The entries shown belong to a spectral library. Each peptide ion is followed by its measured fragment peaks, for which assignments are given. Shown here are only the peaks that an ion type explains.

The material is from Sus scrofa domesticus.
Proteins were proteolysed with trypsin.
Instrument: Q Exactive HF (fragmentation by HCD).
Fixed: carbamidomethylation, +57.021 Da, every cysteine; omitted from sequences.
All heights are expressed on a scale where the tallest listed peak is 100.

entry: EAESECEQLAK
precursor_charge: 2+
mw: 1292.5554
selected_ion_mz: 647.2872
productMz: [748.368,964.440,183.077,173.092,218.150,147.113,129.102,201.087,331.235,102.055,418.138,130.087,877.404,133.043,442.269,1093.482,638.281,459.292,588.331,312.119]
intensity: [100,75,66,62,45,45,45,45,44,41,34,32,27,23,23,22,19,19,17,17]
annotation: ["y6","y8","b2-H2O","a2","y2","y1","y1-H2O","b2","y3","a1","int CEQ","y1-NH3","y7","immonium C(cam)","y4-NH3","y9","precursor-H2O 2+","y4","y5","b3-H2O"]
Reliability: 0.99

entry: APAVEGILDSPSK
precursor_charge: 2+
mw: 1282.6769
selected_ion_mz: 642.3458
productMz: [169.097,141.102,240.135,945.481,418.229,816.445,331.198,129.103,1044.563,1115.593,147.113,646.341,268.168,533.250]
intensity: [100,59,48,48,40,37,36,33,32,31,28,27,20,16]
annotation: ["b2","a2","b3","y9","y4","y8","y3","y1-H2O","y10","y11","y1","y6","int PAV","y5"]
Reliability: 0.99

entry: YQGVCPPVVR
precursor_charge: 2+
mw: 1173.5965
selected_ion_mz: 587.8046
productMz: [136.076,883.475,175.119,727.386,567.358,292.129,349.154,133.043,158.092,101.071,550.326]
intensity: [100,87,45,36,36,29,20,13,10,10,8]
annotation: ["immonium Y","y8","y1","y6","y5","b2","b3","immonium C(cam)","y1-NH3","immonium Q","y5-NH3"]
Reliability: 0.99